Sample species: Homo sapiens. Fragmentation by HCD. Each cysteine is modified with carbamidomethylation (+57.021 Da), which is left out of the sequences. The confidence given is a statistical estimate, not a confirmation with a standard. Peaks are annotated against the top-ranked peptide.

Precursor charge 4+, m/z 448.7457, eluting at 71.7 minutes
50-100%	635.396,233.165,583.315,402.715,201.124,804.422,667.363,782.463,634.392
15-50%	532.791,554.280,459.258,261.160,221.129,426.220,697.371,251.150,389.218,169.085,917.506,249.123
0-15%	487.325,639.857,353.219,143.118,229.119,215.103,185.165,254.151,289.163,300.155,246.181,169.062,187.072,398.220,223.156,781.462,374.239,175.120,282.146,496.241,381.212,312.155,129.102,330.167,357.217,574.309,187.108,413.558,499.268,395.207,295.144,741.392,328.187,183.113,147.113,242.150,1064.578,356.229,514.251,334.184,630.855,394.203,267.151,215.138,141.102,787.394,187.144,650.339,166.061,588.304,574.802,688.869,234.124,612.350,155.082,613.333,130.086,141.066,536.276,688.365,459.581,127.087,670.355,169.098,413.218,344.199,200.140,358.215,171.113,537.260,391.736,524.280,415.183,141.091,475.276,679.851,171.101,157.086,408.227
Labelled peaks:
y1 +R: 175.12
y2 +N: 289.16
y3 +H: 426.22
y4 +Q: 554.28
y5 +L: 667.36
y5(2+): 334.18
y6 +H: 804.42
y6(2+): 402.72
y7 +I: 917.51
y7(2+): 459.26
y8 +F: 1064.58
y8(2+): 532.79
y9(2+) +T: 583.32
y10(2+) +L: 639.86
y11(2+) +N[Deamidated]: 697.37
b2 +EG: 187.07
b3 +L: 300.16
b5 +VN[Deamidated]: 514.25
y5-17: 650.34
y6-17: 787.39
y6-17(2+): 394.20
y8-17(2+): 524.28
y9-18(2+): 574.31
y9-17(2+): 574.80
y10-18(2+): 630.86
y11-18(2+): 688.37
b2-18: 169.06
b3-18: 282.15
b4-18: 381.21
b5-18: 496.24
GL-28 internal: 143.12
GL internal: 171.11
VN[Deamidated]-28 internal: 187.11
LT-28 internal: 187.14
N[Deamidated]L-28 internal: 201.12
VN[Deamidated] internal: 215.10
LT internal: 215.14
TF-28 internal: 221.13
IH-28 internal: 223.16
N[Deamidated]L internal: 229.12
FI-28 internal: 233.17
LQ internal: 242.15
TF internal: 249.12
IH internal: 251.15
FI internal: 261.16
N[Deamidated]LT-18 internal: 312.16
LVN[Deamidated] internal: 328.19
N[Deamidated]LT internal: 330.17
FIH internal: 398.22
TFIH internal: 499.27
y11-18(2+)+i: 688.87
Interpretation: EGLVN[Deamidated]LTFIHLQHNR (98%)
Modified residues: deamidation on N5
Calculated mass: 1790.9428 Da
Precursor error: +6.1 ppm
Species: Homo sapiens
Precursor neutral mass: 1790.954 Da
Order not fixed by the main ion series: E1-G2